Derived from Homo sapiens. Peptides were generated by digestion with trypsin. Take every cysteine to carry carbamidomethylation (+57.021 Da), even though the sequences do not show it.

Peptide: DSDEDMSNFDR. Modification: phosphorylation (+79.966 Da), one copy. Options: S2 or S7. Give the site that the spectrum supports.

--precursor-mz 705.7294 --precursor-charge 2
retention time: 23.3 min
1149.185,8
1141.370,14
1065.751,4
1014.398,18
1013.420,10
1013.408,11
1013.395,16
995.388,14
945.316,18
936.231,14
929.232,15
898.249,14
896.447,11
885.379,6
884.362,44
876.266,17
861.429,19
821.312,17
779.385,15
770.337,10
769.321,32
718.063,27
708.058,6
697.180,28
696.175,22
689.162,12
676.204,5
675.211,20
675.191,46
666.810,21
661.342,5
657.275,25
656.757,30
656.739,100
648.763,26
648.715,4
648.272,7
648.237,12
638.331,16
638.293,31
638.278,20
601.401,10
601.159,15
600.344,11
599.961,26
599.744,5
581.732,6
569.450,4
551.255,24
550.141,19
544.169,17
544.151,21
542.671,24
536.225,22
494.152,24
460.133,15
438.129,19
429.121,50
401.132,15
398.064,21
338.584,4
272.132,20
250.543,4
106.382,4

Assigned site S2: DS[Phospho]DEDMSNFDR. The fragment evidence, y5 at 638.293, y6 at 769.321 and y7 at 884.362, agrees with S2 but not with S7.

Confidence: very high, 99%
Marked peaks: parent-H3PO4++ at 656.74; b4-H3PO4 at 429.12; b6-H3PO4 at 675.19; y7 at 884.36; y6 at 769.32; y5 at 638.29; y4 at 551.26; b5-H3PO4 at 544.15; b3 at 398.06; y2-H2O at 272.13; y8 13C at 1014.40; b8-H3PO4 at 876.27; y8 at 1013.40; y8-H2O at 995.39